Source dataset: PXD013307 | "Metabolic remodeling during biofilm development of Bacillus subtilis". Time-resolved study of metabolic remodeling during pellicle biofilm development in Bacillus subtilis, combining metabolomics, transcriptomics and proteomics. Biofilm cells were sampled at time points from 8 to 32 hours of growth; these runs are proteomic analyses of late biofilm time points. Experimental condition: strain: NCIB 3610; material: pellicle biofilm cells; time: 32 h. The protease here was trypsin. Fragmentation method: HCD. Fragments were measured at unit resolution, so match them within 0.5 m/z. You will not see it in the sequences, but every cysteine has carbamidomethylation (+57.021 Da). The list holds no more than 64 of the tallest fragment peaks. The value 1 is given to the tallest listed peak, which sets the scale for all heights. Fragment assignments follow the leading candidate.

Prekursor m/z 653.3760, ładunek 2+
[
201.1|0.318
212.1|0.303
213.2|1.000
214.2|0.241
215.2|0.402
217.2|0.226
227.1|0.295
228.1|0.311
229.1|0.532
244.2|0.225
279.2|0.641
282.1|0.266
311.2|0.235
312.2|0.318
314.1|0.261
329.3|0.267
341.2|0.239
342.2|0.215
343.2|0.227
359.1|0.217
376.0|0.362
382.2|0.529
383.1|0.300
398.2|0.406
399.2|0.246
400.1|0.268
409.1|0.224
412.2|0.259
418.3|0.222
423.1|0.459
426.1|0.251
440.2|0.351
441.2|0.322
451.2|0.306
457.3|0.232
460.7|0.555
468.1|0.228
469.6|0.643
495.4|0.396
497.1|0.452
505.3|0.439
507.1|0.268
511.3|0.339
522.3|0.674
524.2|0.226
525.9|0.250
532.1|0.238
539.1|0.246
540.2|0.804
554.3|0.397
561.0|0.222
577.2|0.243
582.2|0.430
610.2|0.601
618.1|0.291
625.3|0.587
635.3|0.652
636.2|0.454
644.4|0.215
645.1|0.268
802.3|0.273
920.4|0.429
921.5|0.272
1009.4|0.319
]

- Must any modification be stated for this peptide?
  No, none to report.

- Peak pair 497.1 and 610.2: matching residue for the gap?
  gap=113.1; residue=leucine or isoleucine (L/I); residue mass=113.1

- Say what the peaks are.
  {"279.2": "y2 +LF", "451.2": "y4 +TA", "213.2": "b2 +VI", "312.2": "b3 +V", "440.2": "b4 +Q", "497.1": "b5 +G", "610.2": "b6 +I", "577.2": "y6-H2O", "423.1": "b4-NH3", "412.2": "a4", "644.4": "prec-H2O++"}

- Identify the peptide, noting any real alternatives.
  VIVQGITGSTALF (probable, 95%)